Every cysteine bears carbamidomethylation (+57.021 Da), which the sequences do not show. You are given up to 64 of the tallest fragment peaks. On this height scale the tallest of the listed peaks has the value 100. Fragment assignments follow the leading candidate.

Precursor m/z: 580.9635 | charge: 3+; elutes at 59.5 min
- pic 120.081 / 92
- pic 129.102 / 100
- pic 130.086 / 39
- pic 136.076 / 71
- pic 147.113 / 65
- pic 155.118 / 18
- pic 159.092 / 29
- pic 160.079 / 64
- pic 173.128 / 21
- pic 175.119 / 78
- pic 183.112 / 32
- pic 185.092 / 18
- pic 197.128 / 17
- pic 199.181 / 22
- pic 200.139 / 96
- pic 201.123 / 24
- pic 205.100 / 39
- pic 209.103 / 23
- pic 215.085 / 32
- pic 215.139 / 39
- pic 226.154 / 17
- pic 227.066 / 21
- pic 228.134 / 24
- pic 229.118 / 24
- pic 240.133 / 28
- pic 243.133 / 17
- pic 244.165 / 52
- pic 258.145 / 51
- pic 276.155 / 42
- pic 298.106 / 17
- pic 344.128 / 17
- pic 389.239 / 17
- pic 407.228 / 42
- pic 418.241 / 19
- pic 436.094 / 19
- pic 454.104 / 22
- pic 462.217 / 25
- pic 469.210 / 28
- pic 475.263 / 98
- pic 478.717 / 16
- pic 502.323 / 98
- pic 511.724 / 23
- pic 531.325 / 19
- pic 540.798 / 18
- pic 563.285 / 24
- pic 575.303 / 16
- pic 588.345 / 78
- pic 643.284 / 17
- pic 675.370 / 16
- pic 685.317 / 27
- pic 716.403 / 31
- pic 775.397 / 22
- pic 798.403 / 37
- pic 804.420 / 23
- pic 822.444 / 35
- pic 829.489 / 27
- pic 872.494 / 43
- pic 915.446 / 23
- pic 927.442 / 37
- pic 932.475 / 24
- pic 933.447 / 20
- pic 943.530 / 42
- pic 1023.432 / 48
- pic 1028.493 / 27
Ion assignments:
ion	m/z
y1 +R	175.119
y4 +ATQ	475.263
y5 +L	588.345
y8 +GNI	872.494
y9 +A	943.530
y10++ +H	540.798
y15-NH3++	798.403
b2-NH3	227.066
b6-H2O	643.284
b10-NH3	1023.432
b10-H2O++	511.724
immonium F	120.081
Peptide: QDGNFVHAGNILATQR
P(correct): 90%
Formula: C74H117N25O24
Bond coverage: 6 of 15
Taxon: Dicentrarchus labrax
Residues whose order the peaks leave open: Q1-V6, G9-I11, A13-Q15

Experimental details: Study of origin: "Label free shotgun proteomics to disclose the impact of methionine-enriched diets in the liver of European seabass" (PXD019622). The sample was taken from Dicentrarchus labrax. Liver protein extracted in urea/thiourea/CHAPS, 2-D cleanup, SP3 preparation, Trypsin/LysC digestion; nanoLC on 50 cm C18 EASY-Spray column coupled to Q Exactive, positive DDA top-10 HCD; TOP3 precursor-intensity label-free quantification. Proteins were cut into peptides with trypsin. Mass spectrometer: Q Exactive.